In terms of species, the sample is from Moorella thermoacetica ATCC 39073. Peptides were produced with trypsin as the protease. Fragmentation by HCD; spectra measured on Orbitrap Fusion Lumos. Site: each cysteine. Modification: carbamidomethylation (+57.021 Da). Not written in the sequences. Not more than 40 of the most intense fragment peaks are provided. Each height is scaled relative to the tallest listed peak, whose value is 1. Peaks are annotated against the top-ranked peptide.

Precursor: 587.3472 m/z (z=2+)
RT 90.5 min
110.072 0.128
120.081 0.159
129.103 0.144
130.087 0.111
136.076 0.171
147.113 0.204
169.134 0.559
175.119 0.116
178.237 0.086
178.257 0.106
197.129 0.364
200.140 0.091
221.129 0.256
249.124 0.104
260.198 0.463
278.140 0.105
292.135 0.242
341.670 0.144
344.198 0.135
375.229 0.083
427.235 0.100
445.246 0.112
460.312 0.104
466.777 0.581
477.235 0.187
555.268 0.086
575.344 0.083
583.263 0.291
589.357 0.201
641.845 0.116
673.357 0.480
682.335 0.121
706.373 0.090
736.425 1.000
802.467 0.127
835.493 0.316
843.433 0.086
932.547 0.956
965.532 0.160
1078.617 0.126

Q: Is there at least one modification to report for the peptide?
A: No, none to report.

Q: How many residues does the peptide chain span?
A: Its length is 11 residues.

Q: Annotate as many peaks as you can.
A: 120.081 F immonium; 129.103 y1-18; 130.087 y1-17; 147.113 y1; 169.134 int. PV-28; 197.129 int. PV; 221.129 int. FT-28; 249.124 int. FT; 260.198 y2; 344.198 int. PVF; 375.229 y3; 445.246 int. PVFT; 466.777 y8^2; 477.235 int. FTID; 589.357 y5; 673.357 int. PVFTID; 736.425 y6; 835.493 y7; 932.547 y8

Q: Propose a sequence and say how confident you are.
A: AGIPVFTIDIK
Conf.: 99%
Next best: n/a

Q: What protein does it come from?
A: Monosaccharide ABC transporter substrate-binding protein, CUT2 family (Moth_0612, Q2RKU7), residues 133 to 143 (shared; other genes: 2).

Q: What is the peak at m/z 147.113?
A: What appears at m/z 147.113 is y1, namely the last residue (K), charge 1+.

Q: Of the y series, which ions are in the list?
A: y1, y2, y3, y5, y6, y7 and y8.